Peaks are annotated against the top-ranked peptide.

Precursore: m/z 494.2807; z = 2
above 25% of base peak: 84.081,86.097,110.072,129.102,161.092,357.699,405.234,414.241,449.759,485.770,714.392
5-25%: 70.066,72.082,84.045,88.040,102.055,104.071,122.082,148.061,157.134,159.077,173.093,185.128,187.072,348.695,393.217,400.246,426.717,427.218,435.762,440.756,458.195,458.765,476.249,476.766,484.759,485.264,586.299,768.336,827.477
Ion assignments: immonium E-H2O (84.05), immonium K-NH3 (84.08), immonium L/I (86.10), immonium D (88.04), immonium E (102.06), internal LA-CO (157.13), a2 (159.08), y2 (161.09), internal LA (185.13), b2 (187.07), b6-H2O++ (348.70), b6++ (357.70), b7-H2O++ (405.23), b7++ (414.24), b8-H2O++ (440.76), b8++ (449.76), b4 (458.20), parent-NH3++ (485.77), b5 (586.30), b6 (714.39), b7 (827.48)
Match: GERDKKLAA
Chance of being right: 99%
Modified residues: none
Theoretical neutral mass: 986.5509 Da
Precursor error: -4.1 ppm
Bond coverage: 6 of 8
Source protein: Ubiquitin-conjugating enzyme E2 S (UBE2S, Q16763)
Taxon: Homo sapiens
Residues the ladder does not order: G1-E2, R3-D4

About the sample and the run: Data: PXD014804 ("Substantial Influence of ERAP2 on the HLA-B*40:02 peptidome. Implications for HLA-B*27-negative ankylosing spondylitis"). The sample under study is from Homo sapiens. Recorded for this sample: strain: HMy2.C1R transfected with HLA-B*40:02; material: B lymphoblastoid cells; extract: HLA class I-bound peptides (W6/32 immunoaffinity, acid elution). The peptides were analyzed without enzymatic digestion. Instrument and fragmentation method: Q Exactive, HCD.